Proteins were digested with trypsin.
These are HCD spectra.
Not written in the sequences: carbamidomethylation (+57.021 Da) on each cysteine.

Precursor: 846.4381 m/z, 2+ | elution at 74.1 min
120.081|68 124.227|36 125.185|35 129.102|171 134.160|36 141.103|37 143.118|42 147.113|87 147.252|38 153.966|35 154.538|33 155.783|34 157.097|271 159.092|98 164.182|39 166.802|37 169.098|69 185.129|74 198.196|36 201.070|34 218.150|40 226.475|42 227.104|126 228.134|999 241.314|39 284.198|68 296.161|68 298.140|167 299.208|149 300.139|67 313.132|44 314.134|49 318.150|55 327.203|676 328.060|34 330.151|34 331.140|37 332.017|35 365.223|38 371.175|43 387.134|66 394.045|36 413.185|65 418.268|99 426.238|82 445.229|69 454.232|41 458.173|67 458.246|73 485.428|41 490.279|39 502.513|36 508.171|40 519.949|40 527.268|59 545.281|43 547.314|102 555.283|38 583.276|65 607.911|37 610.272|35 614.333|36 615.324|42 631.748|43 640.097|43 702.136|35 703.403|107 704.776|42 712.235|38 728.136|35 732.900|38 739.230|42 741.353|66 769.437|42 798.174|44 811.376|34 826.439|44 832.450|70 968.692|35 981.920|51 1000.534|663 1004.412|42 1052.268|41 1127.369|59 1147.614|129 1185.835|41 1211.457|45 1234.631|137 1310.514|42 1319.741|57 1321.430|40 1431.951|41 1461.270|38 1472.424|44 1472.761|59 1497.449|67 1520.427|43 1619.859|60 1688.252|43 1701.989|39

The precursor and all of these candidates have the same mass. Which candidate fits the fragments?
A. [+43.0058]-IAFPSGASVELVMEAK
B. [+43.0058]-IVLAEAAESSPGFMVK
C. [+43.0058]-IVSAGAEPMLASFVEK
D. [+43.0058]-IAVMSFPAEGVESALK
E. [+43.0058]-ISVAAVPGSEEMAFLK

Pick D, [+43.0058]-IAVMSFPAEGVESALK. The b and y ion matches total 4 for A, 2 for B, 2 for C, 13 for D and 2 for E.

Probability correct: 99%
Fragment ions:
mz,ion
120.081,Imm-F
129.102,a(1)
141.103,int(PA-28)
147.113,y(1)
157.097,b(1)
169.098,int(PA)
185.129,int(AL)
228.134,b(2)
298.140,int(PAE)
299.208,a(3)
300.139,int(VMS-18)
318.150,int(VMS)
327.203,b(3)
418.268,y(4)
454.232,int(PAEGV)
458.246,b(4)
527.268,b(5)-18
545.281,b(5)
547.314,y(5)
583.276,int(PAEGVE)
703.403,y(7)
832.450,y(8)
1000.534,y(10)
1147.614,y(11)
1234.631,y(12)